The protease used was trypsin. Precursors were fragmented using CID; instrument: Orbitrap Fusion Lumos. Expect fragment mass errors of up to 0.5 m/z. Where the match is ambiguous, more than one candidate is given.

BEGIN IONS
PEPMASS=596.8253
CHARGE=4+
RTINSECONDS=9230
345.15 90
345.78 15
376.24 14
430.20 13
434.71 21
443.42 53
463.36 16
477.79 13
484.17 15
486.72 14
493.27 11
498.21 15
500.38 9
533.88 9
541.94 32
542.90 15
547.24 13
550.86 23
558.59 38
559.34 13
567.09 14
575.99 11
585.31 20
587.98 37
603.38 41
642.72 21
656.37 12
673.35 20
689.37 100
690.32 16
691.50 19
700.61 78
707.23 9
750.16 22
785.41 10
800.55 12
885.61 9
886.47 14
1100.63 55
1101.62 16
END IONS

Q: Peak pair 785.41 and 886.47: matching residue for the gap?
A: The spacing of 101.06 matches threonine (T), whose residue mass is 101.05.

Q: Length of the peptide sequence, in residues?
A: 17 residues.

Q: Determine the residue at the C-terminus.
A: K = lysine.

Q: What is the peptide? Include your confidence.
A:
1. (+229.16)-SLPEETVDSIVHHTSFK(+229.16) | 0.99

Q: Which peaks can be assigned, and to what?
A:
y1	376.24
y9^2	642.72
y11^2	750.16
y11^3	500.38
y12^2	800.55
b2	430.20
b4	656.37
b5	785.41
b6	886.47
b8	1100.63
b8^2	550.86
b13^3	558.59
b8-H2O^2	541.94
b9-H2O^2	585.31
y6^2 or b7^2	493.27
b11-H2O^2 or y10-H2O^2	691.50
y10^2 or b11^2	700.61
b8 iso1	1101.62

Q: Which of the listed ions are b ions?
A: b2, b4, b5, b6, b8 and b13.

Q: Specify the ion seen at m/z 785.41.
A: m/z 785.41, ion b5, the first 5 residues (SLPEE), charge 1+.